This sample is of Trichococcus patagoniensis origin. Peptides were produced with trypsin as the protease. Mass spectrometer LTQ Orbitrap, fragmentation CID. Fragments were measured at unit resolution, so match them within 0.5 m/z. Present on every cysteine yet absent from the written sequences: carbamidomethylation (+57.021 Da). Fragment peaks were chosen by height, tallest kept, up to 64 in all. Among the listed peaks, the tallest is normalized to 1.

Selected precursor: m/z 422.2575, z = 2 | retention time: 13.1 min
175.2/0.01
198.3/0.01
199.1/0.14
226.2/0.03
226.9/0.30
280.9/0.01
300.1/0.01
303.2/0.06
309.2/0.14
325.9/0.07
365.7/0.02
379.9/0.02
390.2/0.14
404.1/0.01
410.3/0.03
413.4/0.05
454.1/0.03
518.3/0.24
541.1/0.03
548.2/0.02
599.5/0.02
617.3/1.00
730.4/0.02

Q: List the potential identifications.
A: LIVQSGAR - confident, 99%

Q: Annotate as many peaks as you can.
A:
a2 199.1
b2 226.9
y3 303.2
y6(2+) or b3-NH3 309.2
y4 390.2
precursor-H2O(2+) 413.4
b4 454.1
y5 518.3
b5 541.1
y6-H2O 599.5
y6 617.3

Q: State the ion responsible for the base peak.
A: m/z 617.3 = y6; the last 6 residues (VQSGAR), charge 1+.

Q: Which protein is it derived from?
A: UDP-N-acetylenolpyruvoylglucosamine reductase (murB, A0A2T5IMT9), residues 95 to 102.